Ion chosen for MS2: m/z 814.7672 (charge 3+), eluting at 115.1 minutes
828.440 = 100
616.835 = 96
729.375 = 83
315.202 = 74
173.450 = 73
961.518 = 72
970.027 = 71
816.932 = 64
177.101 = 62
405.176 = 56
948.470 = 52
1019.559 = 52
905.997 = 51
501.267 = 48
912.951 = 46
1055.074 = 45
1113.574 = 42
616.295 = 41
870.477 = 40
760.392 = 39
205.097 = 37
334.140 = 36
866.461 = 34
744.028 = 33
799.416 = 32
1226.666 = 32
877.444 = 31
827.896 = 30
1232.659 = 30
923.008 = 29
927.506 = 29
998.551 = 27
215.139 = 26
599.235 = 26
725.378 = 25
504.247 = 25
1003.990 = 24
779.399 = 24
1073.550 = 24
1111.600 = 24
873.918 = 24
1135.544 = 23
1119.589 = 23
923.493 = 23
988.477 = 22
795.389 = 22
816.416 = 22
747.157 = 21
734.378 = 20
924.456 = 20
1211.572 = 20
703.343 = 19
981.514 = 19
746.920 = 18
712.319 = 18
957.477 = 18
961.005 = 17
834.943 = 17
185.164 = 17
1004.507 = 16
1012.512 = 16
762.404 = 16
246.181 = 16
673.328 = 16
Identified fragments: y3 +PAK = 315.202; y5 +GE = 501.267; y6 +D = 616.295; y7 +I = 729.375; y8 +V = 828.440; y9 +V = 927.506; y10 +A = 998.551; y11 +D = 1113.574; y12 +I = 1226.666; y17++ = 870.477; y18++ +A = 905.997; y19++ +Q = 970.027; y20++ +V = 1019.559; y21++ +A = 1055.074; y22++ +E = 1119.589; b2 +GF = 205.097; b3 +E = 334.140; b4 +A = 405.176; b5 +V = 504.247; b7 +QA = 703.343; b8 +L = 816.416; y10-NH3 = 981.514; y19-NH3++ = 961.518; b16-NH3++ = 799.416; a2 = 177.101
Putative IDs:
1) GFEAVQALSQGKIDAVVIDGEPAK, probability 0.99
Monoisotopic mass: 2441.2802 Da
Precursor mass error: -0.2 ppm
Measured neutral mass: 2441.280 Da

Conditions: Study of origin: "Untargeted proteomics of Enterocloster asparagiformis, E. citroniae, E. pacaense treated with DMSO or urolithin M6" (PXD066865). Experimental condition: material: cell lysate; treatment: vehicle (DMSO); time: 4 h. Cleaved with trypsin. Analysis was carried out on Orbitrap Fusion.